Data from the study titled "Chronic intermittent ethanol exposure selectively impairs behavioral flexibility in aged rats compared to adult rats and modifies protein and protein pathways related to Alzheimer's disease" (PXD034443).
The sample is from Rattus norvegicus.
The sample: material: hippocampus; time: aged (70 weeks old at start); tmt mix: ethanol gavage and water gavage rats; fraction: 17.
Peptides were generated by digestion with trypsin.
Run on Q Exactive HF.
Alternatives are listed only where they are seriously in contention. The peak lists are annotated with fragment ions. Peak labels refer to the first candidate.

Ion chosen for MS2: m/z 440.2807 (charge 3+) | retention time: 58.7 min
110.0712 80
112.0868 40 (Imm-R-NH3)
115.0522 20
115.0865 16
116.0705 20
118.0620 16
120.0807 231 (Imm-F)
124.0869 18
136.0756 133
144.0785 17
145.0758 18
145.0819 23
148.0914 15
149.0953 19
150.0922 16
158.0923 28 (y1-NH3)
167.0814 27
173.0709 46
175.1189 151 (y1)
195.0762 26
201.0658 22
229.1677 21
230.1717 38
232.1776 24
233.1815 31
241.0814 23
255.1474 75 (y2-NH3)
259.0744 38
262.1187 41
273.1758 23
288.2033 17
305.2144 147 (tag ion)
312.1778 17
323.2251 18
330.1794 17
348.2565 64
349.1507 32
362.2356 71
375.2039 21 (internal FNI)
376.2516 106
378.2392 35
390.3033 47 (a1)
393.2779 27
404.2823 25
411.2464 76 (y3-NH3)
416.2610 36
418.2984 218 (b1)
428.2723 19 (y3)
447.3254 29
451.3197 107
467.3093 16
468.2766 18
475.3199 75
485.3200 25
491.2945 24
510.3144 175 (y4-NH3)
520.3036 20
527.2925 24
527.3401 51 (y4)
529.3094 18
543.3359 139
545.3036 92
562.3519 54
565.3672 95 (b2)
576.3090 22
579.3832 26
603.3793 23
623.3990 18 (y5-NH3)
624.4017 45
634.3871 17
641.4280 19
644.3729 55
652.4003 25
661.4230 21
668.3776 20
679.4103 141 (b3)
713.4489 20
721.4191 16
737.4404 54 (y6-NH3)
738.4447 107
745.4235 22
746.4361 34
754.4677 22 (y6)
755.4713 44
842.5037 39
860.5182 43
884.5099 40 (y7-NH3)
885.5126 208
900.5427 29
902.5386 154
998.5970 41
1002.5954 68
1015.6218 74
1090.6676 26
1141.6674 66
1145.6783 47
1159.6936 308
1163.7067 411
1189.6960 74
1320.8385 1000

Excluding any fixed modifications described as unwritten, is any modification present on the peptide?
Yes, specifically a TMTpro tag on the N-terminus.

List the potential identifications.
(tmtpro)-LFNIVRPR
How sure: 99%

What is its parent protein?
5'-3' exoribonuclease (Xrn2, A6K799), residues 88 to 95.

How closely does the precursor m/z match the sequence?
The deviation from the calculated m/z of 440.2808 is -0.2 ppm.